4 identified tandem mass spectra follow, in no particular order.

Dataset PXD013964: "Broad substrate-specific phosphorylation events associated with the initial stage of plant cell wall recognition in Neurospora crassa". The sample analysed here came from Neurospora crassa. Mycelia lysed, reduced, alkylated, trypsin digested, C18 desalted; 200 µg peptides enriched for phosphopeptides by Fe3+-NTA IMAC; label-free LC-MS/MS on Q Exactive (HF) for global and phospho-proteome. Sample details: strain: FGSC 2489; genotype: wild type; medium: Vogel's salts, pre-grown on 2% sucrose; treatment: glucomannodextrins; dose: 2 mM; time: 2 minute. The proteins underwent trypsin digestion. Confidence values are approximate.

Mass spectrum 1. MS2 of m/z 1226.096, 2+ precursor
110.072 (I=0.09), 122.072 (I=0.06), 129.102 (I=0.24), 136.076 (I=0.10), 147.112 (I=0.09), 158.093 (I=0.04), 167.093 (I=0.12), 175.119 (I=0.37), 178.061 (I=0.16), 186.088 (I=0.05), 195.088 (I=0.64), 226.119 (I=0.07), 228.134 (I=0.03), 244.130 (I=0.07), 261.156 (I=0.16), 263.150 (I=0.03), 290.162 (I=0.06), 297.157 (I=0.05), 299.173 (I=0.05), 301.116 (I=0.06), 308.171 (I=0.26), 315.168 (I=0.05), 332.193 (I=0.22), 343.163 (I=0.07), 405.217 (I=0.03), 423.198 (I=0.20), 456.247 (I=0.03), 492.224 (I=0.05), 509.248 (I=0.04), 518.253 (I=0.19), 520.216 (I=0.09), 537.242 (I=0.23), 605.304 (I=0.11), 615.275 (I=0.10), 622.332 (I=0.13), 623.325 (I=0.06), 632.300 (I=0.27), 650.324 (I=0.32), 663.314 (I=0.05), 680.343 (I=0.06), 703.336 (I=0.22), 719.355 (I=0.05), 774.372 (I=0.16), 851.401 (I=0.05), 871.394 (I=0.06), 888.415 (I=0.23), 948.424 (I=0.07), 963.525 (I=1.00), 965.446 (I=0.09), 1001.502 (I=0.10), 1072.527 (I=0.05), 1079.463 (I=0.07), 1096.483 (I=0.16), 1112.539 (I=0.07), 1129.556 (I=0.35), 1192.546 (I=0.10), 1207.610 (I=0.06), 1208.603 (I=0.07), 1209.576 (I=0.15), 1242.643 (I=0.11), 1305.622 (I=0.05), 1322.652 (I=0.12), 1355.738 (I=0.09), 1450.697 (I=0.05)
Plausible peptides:
- GHLDNISNNMLIGAINAANGEANK [90%]
Formula: C101H167N33O36S
Interpreted peaks:
110.072 (I=0.09) = H immonium, 122.072 (I=0.06) = n/a, 129.102 (I=0.24) = y1-18, 136.076 (I=0.10) = n/a, 147.112 (I=0.09) = y1, 158.093 (I=0.04) = internal NA-28, 167.093 (I=0.12) = a2, 175.119 (I=0.37) = n/a, 178.061 (I=0.16) = n/a, 186.088 (I=0.05) = internal NA, 195.088 (I=0.64) = b2, 226.119 (I=0.07) = n/a, 228.134 (I=0.03) = internal NI, 244.130 (I=0.07) = y2-17, 261.156 (I=0.16) = y2, 263.150 (I=0.03) = n/a, 290.162 (I=0.06) = b3-18, 297.157 (I=0.05) = n/a, 299.173 (I=0.05) = internal AIN, 301.116 (I=0.06) = internal NGE, 308.171 (I=0.26) = b3, 315.168 (I=0.05) = y3-17, 332.193 (I=0.22) = y3, 343.163 (I=0.07) = internal LDN, 405.217 (I=0.03) = n/a, 423.198 (I=0.20) = b4, 456.247 (I=0.03) = internal LDNI, 492.224 (I=0.05) = n/a, 509.248 (I=0.04) = a5, 518.253 (I=0.19) = y5, 520.216 (I=0.09) = b5-17, 537.242 (I=0.23) = b5, 605.304 (I=0.11) = n/a, 615.275 (I=0.10) = y6-17, 622.332 (I=0.13) = a6, 623.325 (I=0.06) = n/a, 632.300 (I=0.27) = y6, 650.324 (I=0.32) = b6, 663.314 (I=0.05) = n/a, 680.343 (I=0.06) = n/a, 703.336 (I=0.22) = y7, 719.355 (I=0.05) = b7-18, 774.372 (I=0.16) = y8, 851.401 (I=0.05) = b8, 871.394 (I=0.06) = y9-17, 888.415 (I=0.23) = y9, 948.424 (I=0.07) = b9-17, 963.525 (I=1.00) = n/a, 965.446 (I=0.09) = b9, 1001.502 (I=0.10) = y10, 1072.527 (I=0.05) = y11, 1079.463 (I=0.07) = b10-17, 1096.483 (I=0.16) = b10, 1112.539 (I=0.07) = y12-17, 1129.556 (I=0.35) = y12, 1192.546 (I=0.10) = b11-17, 1207.610 (I=0.06) = n/a, 1208.603 (I=0.07) = n/a, 1209.576 (I=0.15) = b11, 1242.643 (I=0.11) = y13, 1305.622 (I=0.05) = b12-17, 1322.652 (I=0.12) = b12, 1355.738 (I=0.09) = y14, 1450.697 (I=0.05) = b14

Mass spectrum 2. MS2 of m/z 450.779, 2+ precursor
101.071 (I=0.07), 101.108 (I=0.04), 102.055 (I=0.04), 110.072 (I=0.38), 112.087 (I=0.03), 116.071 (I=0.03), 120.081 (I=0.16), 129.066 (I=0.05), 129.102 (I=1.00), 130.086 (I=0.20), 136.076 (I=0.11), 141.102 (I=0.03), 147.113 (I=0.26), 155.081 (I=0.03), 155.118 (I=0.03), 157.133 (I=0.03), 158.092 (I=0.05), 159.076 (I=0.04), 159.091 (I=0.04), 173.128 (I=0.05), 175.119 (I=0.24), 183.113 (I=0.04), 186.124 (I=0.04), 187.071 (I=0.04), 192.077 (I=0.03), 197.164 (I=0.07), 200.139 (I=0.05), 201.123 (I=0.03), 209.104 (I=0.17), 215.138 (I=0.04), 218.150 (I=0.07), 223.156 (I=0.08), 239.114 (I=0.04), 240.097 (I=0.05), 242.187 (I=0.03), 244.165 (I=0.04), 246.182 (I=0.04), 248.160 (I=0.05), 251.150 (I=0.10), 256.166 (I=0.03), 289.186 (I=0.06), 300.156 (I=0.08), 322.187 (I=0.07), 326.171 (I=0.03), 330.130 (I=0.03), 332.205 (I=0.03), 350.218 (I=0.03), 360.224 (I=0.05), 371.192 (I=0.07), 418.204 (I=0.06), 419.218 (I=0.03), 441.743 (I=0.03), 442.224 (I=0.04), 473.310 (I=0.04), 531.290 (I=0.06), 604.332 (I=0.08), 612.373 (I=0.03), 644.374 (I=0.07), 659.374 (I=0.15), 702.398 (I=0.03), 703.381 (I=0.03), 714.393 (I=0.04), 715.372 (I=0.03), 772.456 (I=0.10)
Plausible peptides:
- KLGELAAAK [99%]
Formula: C40H73N11O12
Interpreted peaks:
101.071 (I=0.07) = n/a, 101.108 (I=0.04) = a1, 102.055 (I=0.04) = E immonium, 110.072 (I=0.38) = n/a, 112.087 (I=0.03) = n/a, 116.071 (I=0.03) = n/a, 120.081 (I=0.16) = n/a, 129.066 (I=0.05) = n/a, 129.102 (I=1.00) = y1-18, 130.086 (I=0.20) = y1-17, 136.076 (I=0.11) = n/a, 141.102 (I=0.03) = n/a, 147.113 (I=0.26) = y1, 155.081 (I=0.03) = n/a, 155.118 (I=0.03) = n/a, 157.133 (I=0.03) = n/a, 158.092 (I=0.05) = n/a, 159.076 (I=0.04) = n/a, 159.091 (I=0.04) = n/a, 173.128 (I=0.05) = n/a, 175.119 (I=0.24) = n/a, 183.113 (I=0.04) = n/a, 186.124 (I=0.04) = n/a, 187.071 (I=0.04) = n/a, 192.077 (I=0.03) = n/a, 197.164 (I=0.07) = n/a, 200.139 (I=0.05) = y2-18, 201.123 (I=0.03) = y2-17, 209.104 (I=0.17) = n/a, 215.138 (I=0.04) = n/a, 218.150 (I=0.07) = y2, 223.156 (I=0.08) = n/a, 239.114 (I=0.04) = n/a, 240.097 (I=0.05) = n/a, 242.187 (I=0.03) = b2, 244.165 (I=0.04) = n/a, 246.182 (I=0.04) = n/a, 248.160 (I=0.05) = n/a, 251.150 (I=0.10) = n/a, 256.166 (I=0.03) = internal LAA, 289.186 (I=0.06) = y3, 300.156 (I=0.08) = internal LGE, 322.187 (I=0.07) = n/a, 326.171 (I=0.03) = n/a, 330.130 (I=0.03) = n/a, 332.205 (I=0.03) = n/a, 350.218 (I=0.03) = n/a, 360.224 (I=0.05) = y4, 371.192 (I=0.07) = internal GELA, 418.204 (I=0.06) = n/a, 419.218 (I=0.03) = n/a, 441.743 (I=0.03) = n/a, 442.224 (I=0.04) = n/a, 473.310 (I=0.04) = y5, 531.290 (I=0.06) = n/a, 604.332 (I=0.08) = n/a, 612.373 (I=0.03) = b6, 644.374 (I=0.07) = n/a, 659.374 (I=0.15) = y7, 702.398 (I=0.03) = n/a, 703.381 (I=0.03) = n/a, 714.393 (I=0.04) = n/a, 715.372 (I=0.03) = n/a, 772.456 (I=0.10) = y8

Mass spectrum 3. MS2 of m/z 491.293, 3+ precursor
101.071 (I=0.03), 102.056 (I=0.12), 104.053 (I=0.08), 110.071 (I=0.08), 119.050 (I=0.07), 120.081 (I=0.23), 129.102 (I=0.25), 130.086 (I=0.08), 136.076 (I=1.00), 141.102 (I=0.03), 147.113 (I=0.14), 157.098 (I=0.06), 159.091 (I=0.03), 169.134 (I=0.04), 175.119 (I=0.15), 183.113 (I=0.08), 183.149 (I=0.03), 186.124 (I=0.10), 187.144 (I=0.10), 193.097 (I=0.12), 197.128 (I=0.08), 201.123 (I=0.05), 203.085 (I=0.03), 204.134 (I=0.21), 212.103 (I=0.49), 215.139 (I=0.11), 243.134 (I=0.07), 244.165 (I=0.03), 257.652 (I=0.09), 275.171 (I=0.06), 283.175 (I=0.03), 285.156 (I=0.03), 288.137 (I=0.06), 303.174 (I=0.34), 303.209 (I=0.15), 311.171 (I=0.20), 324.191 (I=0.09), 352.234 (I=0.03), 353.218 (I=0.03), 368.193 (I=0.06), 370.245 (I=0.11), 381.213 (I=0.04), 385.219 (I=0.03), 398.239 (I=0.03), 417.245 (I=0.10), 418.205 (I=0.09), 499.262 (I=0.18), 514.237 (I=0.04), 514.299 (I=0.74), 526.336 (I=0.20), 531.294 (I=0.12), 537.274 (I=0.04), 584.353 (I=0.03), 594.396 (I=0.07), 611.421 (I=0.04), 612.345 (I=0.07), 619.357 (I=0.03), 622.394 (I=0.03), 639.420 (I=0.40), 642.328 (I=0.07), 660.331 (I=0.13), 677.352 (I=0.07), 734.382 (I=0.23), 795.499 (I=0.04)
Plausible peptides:
- KLQVGLVGYPNVGK [99%]
Formula: C68H114N18O18
Interpreted peaks:
101.071 (I=0.03) = Q immonium, 102.056 (I=0.12) = n/a, 104.053 (I=0.08) = n/a, 110.071 (I=0.08) = n/a, 119.050 (I=0.07) = n/a, 120.081 (I=0.23) = n/a, 129.102 (I=0.25) = y1-18, 130.086 (I=0.08) = y1-17, 136.076 (I=1.00) = Y immonium, 141.102 (I=0.03) = n/a, 147.113 (I=0.14) = y1, 157.098 (I=0.06) = internal VG, 159.091 (I=0.03) = n/a, 169.134 (I=0.04) = n/a, 175.119 (I=0.15) = n/a, 183.113 (I=0.08) = n/a, 183.149 (I=0.03) = n/a, 186.124 (I=0.10) = y2-18, 187.144 (I=0.10) = n/a, 193.097 (I=0.12) = n/a, 197.128 (I=0.08) = n/a, 201.123 (I=0.05) = n/a, 203.085 (I=0.03) = n/a, 204.134 (I=0.21) = y2, 212.103 (I=0.49) = internal PN, 215.139 (I=0.11) = n/a, 243.134 (I=0.07) = n/a, 244.165 (I=0.03) = n/a, 257.652 (I=0.09) = y5^2, 275.171 (I=0.06) = n/a, 283.175 (I=0.03) = n/a, 285.156 (I=0.03) = internal QVG, 288.137 (I=0.06) = n/a, 303.174 (I=0.34) = n/a, 303.209 (I=0.15) = n/a, 311.171 (I=0.20) = internal PNV, 324.191 (I=0.09) = n/a, 352.234 (I=0.03) = b3-18, 353.218 (I=0.03) = b3-17, 368.193 (I=0.06) = internal PNVG, 370.245 (I=0.11) = b3, 381.213 (I=0.04) = n/a, 385.219 (I=0.03) = n/a, 398.239 (I=0.03) = internal LQVG, 417.245 (I=0.10) = y4, 418.205 (I=0.09) = n/a, 499.262 (I=0.18) = n/a, 514.237 (I=0.04) = n/a, 514.299 (I=0.74) = y5, 526.336 (I=0.20) = b5, 531.294 (I=0.12) = n/a, 537.274 (I=0.04) = n/a, 584.353 (I=0.03) = n/a, 594.396 (I=0.07) = n/a, 611.421 (I=0.04) = a6, 612.345 (I=0.07) = n/a, 619.357 (I=0.03) = n/a, 622.394 (I=0.03) = b6-17, 639.420 (I=0.40) = b6, 642.328 (I=0.07) = n/a, 660.331 (I=0.13) = y6-17, 677.352 (I=0.07) = y6, 734.382 (I=0.23) = y7, 795.499 (I=0.04) = b8

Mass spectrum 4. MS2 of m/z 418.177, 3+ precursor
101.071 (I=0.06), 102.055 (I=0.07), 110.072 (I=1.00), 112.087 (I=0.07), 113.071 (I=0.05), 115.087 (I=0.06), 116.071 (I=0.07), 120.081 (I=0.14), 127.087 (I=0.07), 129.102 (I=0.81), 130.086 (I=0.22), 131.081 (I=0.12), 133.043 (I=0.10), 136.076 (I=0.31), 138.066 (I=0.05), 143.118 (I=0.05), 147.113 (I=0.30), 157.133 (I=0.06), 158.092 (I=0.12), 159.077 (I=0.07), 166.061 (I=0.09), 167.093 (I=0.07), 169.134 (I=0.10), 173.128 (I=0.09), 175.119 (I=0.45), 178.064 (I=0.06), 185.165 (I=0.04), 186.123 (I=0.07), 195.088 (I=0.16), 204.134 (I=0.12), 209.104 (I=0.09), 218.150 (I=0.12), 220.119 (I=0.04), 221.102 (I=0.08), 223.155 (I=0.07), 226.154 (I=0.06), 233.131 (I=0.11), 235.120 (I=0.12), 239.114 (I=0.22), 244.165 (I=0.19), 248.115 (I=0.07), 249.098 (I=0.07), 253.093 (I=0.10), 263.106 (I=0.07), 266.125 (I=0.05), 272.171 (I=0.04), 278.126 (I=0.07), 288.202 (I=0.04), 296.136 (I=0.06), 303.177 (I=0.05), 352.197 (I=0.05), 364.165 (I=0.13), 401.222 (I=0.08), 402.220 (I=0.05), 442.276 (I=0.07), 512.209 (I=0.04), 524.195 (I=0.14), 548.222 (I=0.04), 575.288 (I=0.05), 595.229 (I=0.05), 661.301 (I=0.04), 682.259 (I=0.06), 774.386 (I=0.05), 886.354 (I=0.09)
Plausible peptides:
- ASAHGFSAC(+57.02)C(+57.02)GK [99%]
Formula: C50H77N17O17S2
Interpreted peaks:
101.071 (I=0.06) = n/a, 102.055 (I=0.07) = n/a, 110.072 (I=1.00) = H immonium, 112.087 (I=0.07) = n/a, 113.071 (I=0.05) = n/a, 115.087 (I=0.06) = n/a, 116.071 (I=0.07) = n/a, 120.081 (I=0.14) = F immonium, 127.087 (I=0.07) = n/a, 129.102 (I=0.81) = y1-18, 130.086 (I=0.22) = y1-17, 131.081 (I=0.12) = a2, 133.043 (I=0.10) = C(cam) immonium, 136.076 (I=0.31) = n/a, 138.066 (I=0.05) = n/a, 143.118 (I=0.05) = n/a, 147.113 (I=0.30) = y1, 157.133 (I=0.06) = n/a, 158.092 (I=0.12) = n/a, 159.077 (I=0.07) = b2, 166.061 (I=0.09) = n/a, 167.093 (I=0.07) = n/a, 169.134 (I=0.10) = n/a, 173.128 (I=0.09) = n/a, 175.119 (I=0.45) = n/a, 178.064 (I=0.06) = n/a, 185.165 (I=0.04) = n/a, 186.123 (I=0.07) = y2-18, 195.088 (I=0.16) = n/a, 204.134 (I=0.12) = y2, 209.104 (I=0.09) = n/a, 218.150 (I=0.12) = n/a, 220.119 (I=0.04) = n/a, 221.102 (I=0.08) = n/a, 223.155 (I=0.07) = n/a, 226.154 (I=0.06) = n/a, 233.131 (I=0.11) = n/a, 235.120 (I=0.12) = n/a, 239.114 (I=0.22) = n/a, 244.165 (I=0.19) = n/a, 248.115 (I=0.07) = n/a, 249.098 (I=0.07) = n/a, 253.093 (I=0.10) = n/a, 263.106 (I=0.07) = n/a, 266.125 (I=0.05) = internal AHG, 272.171 (I=0.04) = n/a, 278.126 (I=0.07) = internal SAH-18, 288.202 (I=0.04) = n/a, 296.136 (I=0.06) = internal SAH, 303.177 (I=0.05) = n/a, 352.197 (I=0.05) = n/a, 364.165 (I=0.13) = y3, 401.222 (I=0.08) = n/a, 402.220 (I=0.05) = n/a, 442.276 (I=0.07) = n/a, 512.209 (I=0.04) = y9^2, 524.195 (I=0.14) = y4, 548.222 (I=0.04) = n/a, 575.288 (I=0.05) = n/a, 595.229 (I=0.05) = y5, 661.301 (I=0.04) = n/a, 682.259 (I=0.06) = y6, 774.386 (I=0.05) = n/a, 886.354 (I=0.09) = y8